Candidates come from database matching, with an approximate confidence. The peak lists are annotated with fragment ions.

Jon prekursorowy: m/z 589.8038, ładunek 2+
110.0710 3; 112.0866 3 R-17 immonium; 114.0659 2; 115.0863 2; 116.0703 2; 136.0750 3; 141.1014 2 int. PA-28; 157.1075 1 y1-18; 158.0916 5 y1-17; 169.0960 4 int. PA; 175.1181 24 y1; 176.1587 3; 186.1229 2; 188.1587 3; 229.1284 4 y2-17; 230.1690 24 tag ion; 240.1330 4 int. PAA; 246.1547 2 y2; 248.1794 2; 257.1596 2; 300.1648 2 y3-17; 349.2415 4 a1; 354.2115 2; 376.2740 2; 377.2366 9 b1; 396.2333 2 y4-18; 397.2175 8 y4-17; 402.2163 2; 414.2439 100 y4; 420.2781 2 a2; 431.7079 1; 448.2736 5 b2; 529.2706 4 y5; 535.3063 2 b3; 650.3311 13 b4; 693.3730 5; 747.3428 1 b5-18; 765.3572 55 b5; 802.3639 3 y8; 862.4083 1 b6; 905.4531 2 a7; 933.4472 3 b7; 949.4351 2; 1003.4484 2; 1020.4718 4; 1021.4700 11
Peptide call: (tmt)-FASDDPAAR, 99%
PTMs: a TMT 6/10/11-plex tag on the N-terminus | Molecular formula: C48[13C]4H80N13[15N]O17 | Mass error: +0.0 ppm | Source protein: Calx-beta domain-containing protein (NEMVEDRAFT_v1g107201, A7S789) | Protein positions: 1167-1175 | Protein's organism: Nematostella vectensis | Neutral mass: 1177.593 Da

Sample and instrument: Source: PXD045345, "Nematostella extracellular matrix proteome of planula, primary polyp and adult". Material from Nematostella vectensis was analysed. Experimental condition: material: decellularized mesoglea (extracellular matrix). Proteins were digested with trypsin. MS used: Q Exactive.